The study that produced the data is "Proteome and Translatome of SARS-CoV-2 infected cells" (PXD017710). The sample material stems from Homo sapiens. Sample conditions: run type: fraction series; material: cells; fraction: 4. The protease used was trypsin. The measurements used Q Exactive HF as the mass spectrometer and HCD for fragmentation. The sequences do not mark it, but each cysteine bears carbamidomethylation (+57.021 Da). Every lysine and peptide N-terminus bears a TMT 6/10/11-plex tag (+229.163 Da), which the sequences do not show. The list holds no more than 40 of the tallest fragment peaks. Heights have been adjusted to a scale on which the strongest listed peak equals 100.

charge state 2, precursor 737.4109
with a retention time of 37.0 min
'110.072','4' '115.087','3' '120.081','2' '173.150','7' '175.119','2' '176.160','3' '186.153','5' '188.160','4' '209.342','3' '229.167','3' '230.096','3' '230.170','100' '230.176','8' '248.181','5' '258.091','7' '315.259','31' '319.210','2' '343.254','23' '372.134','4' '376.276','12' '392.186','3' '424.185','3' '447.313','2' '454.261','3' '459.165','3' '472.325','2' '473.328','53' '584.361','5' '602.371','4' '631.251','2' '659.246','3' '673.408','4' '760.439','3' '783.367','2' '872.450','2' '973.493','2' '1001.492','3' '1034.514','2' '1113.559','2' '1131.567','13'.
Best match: IPCNSAEPK (99%)
Elemental formula: C58[13C]8H110N14[15N]2O19S; Precursor mass error: +0.6 ppm; Bonds covered: 7 of 8; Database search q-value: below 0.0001; Source protein: Chromosome alignment-maintaining phosphoprotein 1 (CHAMP1, Q96JM3); Residues: 117-125; Taxon: Homo sapiens; Precursor neutral mass: 1472.807 Da; Residues whose order the peaks leave open: C3-N4
Fragment matches:
'110.072','4' [?] '115.087','3' [?] '120.081','2' [?] '173.150','7' [?] '175.119','2' [?] '176.160','3' [?] '186.153','5' [?] '188.160','4' [?] '209.342','3' [?] '229.167','3' [?] '230.096','3' [int PC-CO] '230.170','100' [whole tag] '230.176','8' [?] '248.181','5' [?] '258.091','7' [int PC] '315.259','31' [a1+] '319.210','2' [?] '343.254','23' [b1+] '372.134','4' [int PCN] '376.276','12' [y1+] '392.186','3' [?] '424.185','3' [?] '447.313','2' [?] '454.261','3' [?] '459.165','3' [int PCNS] '472.325','2' [?] '473.328','53' [y2+] '584.361','5' [y3-H2O+] '602.371','4' [y3+] '631.251','2' [?] '659.246','3' [int PCNSAE] '673.408','4' [y4+] '760.439','3' [y5+] '783.367','2' [?] '872.450','2' [b6+] '973.493','2' [a7+] '1001.492','3' [b7+] '1034.514','2' [y7+] '1113.559','2' [y8-H2O+] '1131.567','13' [y8+].